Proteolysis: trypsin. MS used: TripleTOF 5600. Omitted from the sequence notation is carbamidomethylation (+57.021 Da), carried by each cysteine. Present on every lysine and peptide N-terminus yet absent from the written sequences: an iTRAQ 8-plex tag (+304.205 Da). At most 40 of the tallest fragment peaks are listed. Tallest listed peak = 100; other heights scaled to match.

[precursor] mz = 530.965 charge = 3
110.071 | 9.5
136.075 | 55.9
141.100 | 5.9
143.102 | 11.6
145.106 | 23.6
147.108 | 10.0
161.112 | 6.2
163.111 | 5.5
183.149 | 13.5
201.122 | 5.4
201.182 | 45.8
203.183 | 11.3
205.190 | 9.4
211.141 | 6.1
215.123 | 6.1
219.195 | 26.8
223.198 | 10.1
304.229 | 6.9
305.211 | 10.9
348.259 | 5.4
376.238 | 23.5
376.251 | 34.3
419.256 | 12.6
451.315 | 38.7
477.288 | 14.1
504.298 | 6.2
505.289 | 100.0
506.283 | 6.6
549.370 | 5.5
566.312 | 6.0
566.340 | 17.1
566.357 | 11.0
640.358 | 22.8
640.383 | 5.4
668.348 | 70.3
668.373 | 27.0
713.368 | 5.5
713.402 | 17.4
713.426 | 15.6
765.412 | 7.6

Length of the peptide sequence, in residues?
The peptide has 8 residues.

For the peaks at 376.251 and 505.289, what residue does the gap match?
The spacing comes out at 129.038. That corresponds to glutamate (E), residue mass 129.043.

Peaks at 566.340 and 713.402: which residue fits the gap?
A residue mass of 147.068, that of phenylalanine (F), matches the observed gap of 147.062.

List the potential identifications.
1) AEYPIFDK	secure

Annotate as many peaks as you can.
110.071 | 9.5 [?]
136.075 | 55.9 [immonium Y]
141.100 | 5.9 [?]
143.102 | 11.6 [?]
145.106 | 23.6 [?]
147.108 | 10.0 [?]
161.112 | 6.2 [?]
163.111 | 5.5 [?]
183.149 | 13.5 [int. PI-CO]
201.122 | 5.4 [?]
201.182 | 45.8 [?]
203.183 | 11.3 [?]
205.190 | 9.4 [?]
211.141 | 6.1 [int. PI]
215.123 | 6.1 [?]
219.195 | 26.8 [?]
223.198 | 10.1 [?]
304.229 | 6.9 [?]
305.211 | 10.9 [intact tag]
348.259 | 5.4 [a1]
376.238 | 23.5 [?]
376.251 | 34.3 [b1]
419.256 | 12.6 [?]
451.315 | 38.7 [y1]
477.288 | 14.1 [a2]
504.298 | 6.2 [?]
505.289 | 100.0 [b2]
506.283 | 6.6 [?]
549.370 | 5.5 [?]
566.312 | 6.0 [?]
566.340 | 17.1 [y2]
566.357 | 11.0 [?]
640.358 | 22.8 [a3]
640.383 | 5.4 [?]
668.348 | 70.3 [b3]
668.373 | 27.0 [?]
713.368 | 5.5 [?]
713.402 | 17.4 [y3]
713.426 | 15.6 [?]
765.412 | 7.6 [b4]